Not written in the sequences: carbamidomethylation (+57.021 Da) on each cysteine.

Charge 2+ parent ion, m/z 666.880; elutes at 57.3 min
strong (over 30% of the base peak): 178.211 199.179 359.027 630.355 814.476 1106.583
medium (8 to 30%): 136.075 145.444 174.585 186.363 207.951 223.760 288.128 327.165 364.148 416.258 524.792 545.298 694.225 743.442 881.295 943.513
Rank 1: LIYEAIVDLGAR, probability 0.99
Chemical formula: C61H101N15O18 | Calculated mass: 1331.7449 Da | Intensity explained: 44% | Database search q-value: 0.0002 | Stretches of unproven order: V7-D8, L9-R12
Peak labels:
136.075	imm. Y
199.179	a2
364.148	internal-YEA
416.258	y4
630.355	y6
743.442	y7
814.476	y8
943.513	y9
1106.583	y10

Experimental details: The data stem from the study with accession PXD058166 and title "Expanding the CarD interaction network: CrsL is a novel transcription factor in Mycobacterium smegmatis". Sample: Mycolicibacterium smegmatis. Sample conditions: material: cells; genotype: wild type (untagged); time: stationary phase (24 h); medium: Middlebrook 7H9 with 0.2% glycerol and 0.05% Tween 80; extract: anti-FLAG immunoprecipitation eluate. The enzyme used for digestion was trypsin. Fragmentation by HCD; spectra measured on Orbitrap Fusion Lumos.